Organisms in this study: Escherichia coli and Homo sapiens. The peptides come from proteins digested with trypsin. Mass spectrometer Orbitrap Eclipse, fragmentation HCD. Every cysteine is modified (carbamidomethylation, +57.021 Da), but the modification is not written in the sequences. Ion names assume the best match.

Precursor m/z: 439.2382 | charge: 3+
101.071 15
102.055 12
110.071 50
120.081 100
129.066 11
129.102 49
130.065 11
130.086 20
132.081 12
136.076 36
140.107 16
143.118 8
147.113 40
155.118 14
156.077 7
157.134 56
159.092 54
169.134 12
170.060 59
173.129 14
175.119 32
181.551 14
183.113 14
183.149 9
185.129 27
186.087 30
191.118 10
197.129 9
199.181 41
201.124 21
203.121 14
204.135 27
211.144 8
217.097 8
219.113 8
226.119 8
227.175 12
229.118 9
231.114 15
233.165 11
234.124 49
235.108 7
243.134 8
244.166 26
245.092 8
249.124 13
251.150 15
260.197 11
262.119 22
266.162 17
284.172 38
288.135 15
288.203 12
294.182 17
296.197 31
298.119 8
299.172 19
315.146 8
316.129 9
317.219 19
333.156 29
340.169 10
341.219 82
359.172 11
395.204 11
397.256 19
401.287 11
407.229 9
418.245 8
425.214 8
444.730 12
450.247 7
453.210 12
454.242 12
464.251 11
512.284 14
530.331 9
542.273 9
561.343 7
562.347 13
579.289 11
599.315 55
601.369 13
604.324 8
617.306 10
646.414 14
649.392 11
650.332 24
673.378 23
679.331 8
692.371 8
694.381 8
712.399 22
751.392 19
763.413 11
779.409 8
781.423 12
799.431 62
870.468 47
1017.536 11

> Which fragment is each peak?
110.071,immonium H
120.081,immonium F
129.102,y1-H2O
130.086,y1-NH3
147.113,y1
157.134,a2
185.129,b2
266.162,y2-H2O
284.172,y2
299.172,b3
333.156,int(ANF)
397.256,y3
453.210,int(SDLH)
512.284,y4
599.315,y5
712.399,y6
781.423,y7-H2O
799.431,y7
870.468,y8
1017.536,y9

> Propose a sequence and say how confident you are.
{"LANFASLSDLHK": "99%"}

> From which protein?
Acyl-coenzyme A diphosphatase NUDT19 (NUDT19, A8MXV4, Homo sapiens), residues 267 to 278.

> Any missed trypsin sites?
There are none.

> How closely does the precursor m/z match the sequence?
Calculated m/z 439.2383 implies an error of -0.3 ppm.